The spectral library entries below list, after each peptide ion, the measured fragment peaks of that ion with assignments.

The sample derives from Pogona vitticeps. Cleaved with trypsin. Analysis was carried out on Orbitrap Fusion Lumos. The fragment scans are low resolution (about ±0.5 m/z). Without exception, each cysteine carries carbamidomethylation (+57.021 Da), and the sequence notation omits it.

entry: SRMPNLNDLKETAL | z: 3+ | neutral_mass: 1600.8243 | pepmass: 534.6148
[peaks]
375.26;230[b3] 421.04;207
430.27;196 433.21;185[y4]
442.21;179 456.40;189
483.60;313 500.46;246
506.37;224 514.73;322
515.55;583 516.61;248
525.54;238 526.43;343
531.97;707 538.36;179
556.54;189 561.33;295[y5]
567.34;261 570.52;305
572.24;212 579.26;215
583.20;197 586.37;999[b5]
587.50;230[b5 13C] 592.62;244
603.35;193 605.00;480
610.44;203 611.65;445
613.43;180 615.23;210
621.74;206 625.16;230
628.45;441 632.63;187
636.05;296 641.04;391[b11-18^2]
644.41;652 658.52;219
662.59;282 671.60;377
674.44;366[y6] 677.35;214
683.45;262 685.15;278
691.53;361[b12-18^2] 699.42;688[b6]
700.56;362 710.47;224
714.23;252 722.10;196
730.59;200 736.13;474[b13^2]
750.18;232 772.34;189
785.40;218 789.50;337[y7]
807.48;251 813.37;271[b7]
903.58;274[y8] 928.46;423[b8]
1041.51;520[b9] 1058.55;235
Estimated confidence: high

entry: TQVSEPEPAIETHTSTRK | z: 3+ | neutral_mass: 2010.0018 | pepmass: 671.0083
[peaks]
195.14;64 199.27;33
227.22;78 230.19;399[b2]
329.24;90[b3] 416.04;37
491.39;33[y4] 526.37;65
527.33;36 545.33;31[b5]
557.07;51 592.45;58[y5]
598.76;34 607.68;50
611.70;101 620.92;332[y11^2]
621.60;384 626.50;47
631.65;55 632.43;32
637.10;46 639.09;34
642.43;59[b6] 644.66;42
647.72;44 649.55;33
651.49;41 653.50;36
656.69;38 659.64;45
662.54;65 668.29;117
676.62;53 682.08;44
685.54;61[y12^2] 701.12;43
711.44;35[y6-18] 716.56;55
724.81;107[y13-18^2] 725.65;56
729.43;70[y6] 734.15;999[y13^2]
738.47;31 740.61;48
768.78;49 778.72;39
780.58;43 789.61;199[y14-18^2]
798.71;107[y14^2] 810.09;56
815.06;36 827.68;41
830.51;104[y7] 832.64;51
842.22;551[y15^2] 882.72;93[y16-18^2]
891.74;629[y16^2] 946.76;41
959.55;160[y8] 1072.60;73[y9]
1143.62;42[y10] 1240.69;382[y11]
1369.74;34[y12] 1466.80;90[y13]
Estimated confidence: high

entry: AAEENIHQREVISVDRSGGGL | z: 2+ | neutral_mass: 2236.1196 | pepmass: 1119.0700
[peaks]
546.35;252[y6] 765.26;61[b7]
847.51;71[y9] 861.68;66
876.45;48[b8-17] 893.19;81
904.05;49 910.66;82
919.21;249[y17^2] 924.60;107[b16^2]
928.72;52 959.57;93
964.25;52 975.13;68
983.88;197[y18^2] 995.32;49
1007.63;59 1018.53;65
1032.32;60 1039.31;75
1053.80;140[b20^2] 1062.56;270
1063.25;300 1069.62;53
1080.24;70 1084.57;84
1089.24;90 1092.46;61
1093.70;118 1095.98;81
1110.38;999[p-18^2] 1143.67;60
1159.45;59 1165.60;48
1178.62;84[b10] 1185.66;49
1187.64;60 1189.82;72
1217.48;74 1250.67;79
1256.43;57 1260.77;59[b11-17]
1265.77;52 1276.39;93
1284.47;65 1297.50;71
1305.41;89 1317.75;50
1323.09;56 1335.88;51
1360.20;53 1362.77;66[a12]
1365.78;70 1375.67;70
1390.71;107[b12] 1408.89;64
1411.45;57 1431.72;66
1455.80;110[y14-17] 1477.90;65[b13]
1549.88;59 1576.86;70[b14]
1592.79;109[y15-17] 1691.86;448[b15]
Estimated confidence: high